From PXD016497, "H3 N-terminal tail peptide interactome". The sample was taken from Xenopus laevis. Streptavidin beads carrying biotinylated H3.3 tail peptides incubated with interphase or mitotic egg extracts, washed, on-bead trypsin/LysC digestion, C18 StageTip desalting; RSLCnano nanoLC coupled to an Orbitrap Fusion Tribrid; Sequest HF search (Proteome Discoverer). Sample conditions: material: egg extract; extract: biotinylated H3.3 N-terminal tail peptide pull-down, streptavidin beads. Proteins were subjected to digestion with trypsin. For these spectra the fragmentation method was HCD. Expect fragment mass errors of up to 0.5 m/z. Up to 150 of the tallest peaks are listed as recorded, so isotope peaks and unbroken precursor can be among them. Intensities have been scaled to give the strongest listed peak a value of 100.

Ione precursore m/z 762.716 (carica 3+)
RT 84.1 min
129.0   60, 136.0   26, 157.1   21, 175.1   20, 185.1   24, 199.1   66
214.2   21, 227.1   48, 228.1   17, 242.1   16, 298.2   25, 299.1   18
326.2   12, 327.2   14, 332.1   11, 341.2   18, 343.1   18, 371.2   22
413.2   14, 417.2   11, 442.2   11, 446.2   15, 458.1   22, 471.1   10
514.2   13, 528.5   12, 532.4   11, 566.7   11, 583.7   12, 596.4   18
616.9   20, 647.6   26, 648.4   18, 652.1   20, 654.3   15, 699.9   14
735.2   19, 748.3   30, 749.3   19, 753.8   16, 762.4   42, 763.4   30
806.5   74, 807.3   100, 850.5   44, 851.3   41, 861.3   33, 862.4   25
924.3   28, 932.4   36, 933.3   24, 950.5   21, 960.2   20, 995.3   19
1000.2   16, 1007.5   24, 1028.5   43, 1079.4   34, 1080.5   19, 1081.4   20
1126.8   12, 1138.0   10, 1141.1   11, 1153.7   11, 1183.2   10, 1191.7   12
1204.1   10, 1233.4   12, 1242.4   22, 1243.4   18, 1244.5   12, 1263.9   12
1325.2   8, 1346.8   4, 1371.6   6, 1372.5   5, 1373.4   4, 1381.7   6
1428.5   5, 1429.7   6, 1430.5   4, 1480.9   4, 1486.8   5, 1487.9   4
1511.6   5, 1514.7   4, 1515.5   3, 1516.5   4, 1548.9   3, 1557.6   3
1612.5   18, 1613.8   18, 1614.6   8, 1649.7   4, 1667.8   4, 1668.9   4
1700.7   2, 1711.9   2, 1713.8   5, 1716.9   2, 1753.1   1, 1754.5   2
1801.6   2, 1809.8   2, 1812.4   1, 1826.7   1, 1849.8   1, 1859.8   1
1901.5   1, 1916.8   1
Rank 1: ILAAAFSPSGEYFALTDDNKR
Probability: 99%
Alternatives: n/a
Modified residues: none; Intensity explained: 36%; Bonds covered: 13 of 20; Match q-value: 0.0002
Explained peaks: 175.1 y(1) | 417.2 y(3) | 748.3 y(6) | 861.3 y(7) | 932.4 y(8) | 1079.4 y(9) | 1371.6 y(11) | 1428.5 y(12) | 1612.5 y(14) | 807.3 y(14)^2 | 850.5 y(15)^2 | 924.3 y(16)^2 | 995.3 y(18)^2 | 227.1 b(2) | 298.2 b(3) | 157.1 y(1)-18 | 950.5 y(17)-18^2 | 199.1 a(2) | 458.1 b(10)^2 or y(11)^3 | 136.0 Imm-Y | 933.3 y(8) M+1 | 1080.5 y(9) M+1 | 1372.5 y(11) M+1